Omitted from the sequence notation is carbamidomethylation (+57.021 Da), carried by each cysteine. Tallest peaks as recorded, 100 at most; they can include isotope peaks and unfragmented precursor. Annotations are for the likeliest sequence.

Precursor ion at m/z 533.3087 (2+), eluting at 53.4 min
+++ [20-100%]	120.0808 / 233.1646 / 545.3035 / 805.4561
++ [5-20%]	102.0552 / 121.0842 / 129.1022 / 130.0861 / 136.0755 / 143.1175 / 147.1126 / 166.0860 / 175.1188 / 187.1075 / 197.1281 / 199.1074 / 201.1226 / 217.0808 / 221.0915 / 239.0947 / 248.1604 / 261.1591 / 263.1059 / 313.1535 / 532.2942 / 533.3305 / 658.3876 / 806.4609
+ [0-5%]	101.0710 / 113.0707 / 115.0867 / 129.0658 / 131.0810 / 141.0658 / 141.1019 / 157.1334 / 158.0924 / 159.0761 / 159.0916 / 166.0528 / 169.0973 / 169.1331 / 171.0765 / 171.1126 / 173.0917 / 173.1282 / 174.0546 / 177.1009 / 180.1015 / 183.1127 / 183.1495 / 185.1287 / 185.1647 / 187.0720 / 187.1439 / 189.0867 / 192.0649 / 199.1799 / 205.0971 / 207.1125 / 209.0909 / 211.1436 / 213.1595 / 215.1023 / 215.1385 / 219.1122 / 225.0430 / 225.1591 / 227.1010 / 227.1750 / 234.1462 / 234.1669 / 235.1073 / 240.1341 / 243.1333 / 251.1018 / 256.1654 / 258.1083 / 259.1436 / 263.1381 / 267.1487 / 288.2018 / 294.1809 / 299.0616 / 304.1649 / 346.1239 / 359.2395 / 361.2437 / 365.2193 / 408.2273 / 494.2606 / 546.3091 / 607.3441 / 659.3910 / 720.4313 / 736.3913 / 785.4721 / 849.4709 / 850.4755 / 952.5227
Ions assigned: Imm-E at 102.0552; Imm-F at 120.0808; Imm-F M+1 at 121.0842; internal IG-CO at 143.1175; internal AL-CO at 157.1334; y1-NH3 at 158.0924; internal GE-CO at 159.0761; internal IG at 171.1126; y1 at 175.1188; internal AL at 185.1287; internal GE at 187.0720; a2 at 233.1646; a2 M+1 at 234.1669; internal GEA at 258.1083; b2 at 261.1591; y2 at 288.2018; y3 at 359.2395; b3 at 408.2273; y5 at 545.3035; y5 M+1 at 546.3091; y6 at 658.3876; y6 M+1 at 659.3910; y7 at 805.4561; y7 M+1 at 806.4609; y8 at 952.5227
First choice: LFFIGEALR [firm]
Chemical formula: C52H80N12O12
Precursor mass error: +0.9 ppm
Share of listed intensity explained: 47%
Backbone bonds with an ion: 7 of 8
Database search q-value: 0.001

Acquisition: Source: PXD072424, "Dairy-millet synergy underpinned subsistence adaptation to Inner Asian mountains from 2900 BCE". Sample details: organism: Homo sapiens; material: dental calculus; extract: EDTA demineralization, FASP tryptic digest. Peptides were generated by digestion with trypsin. Data were collected on Q Exactive HF.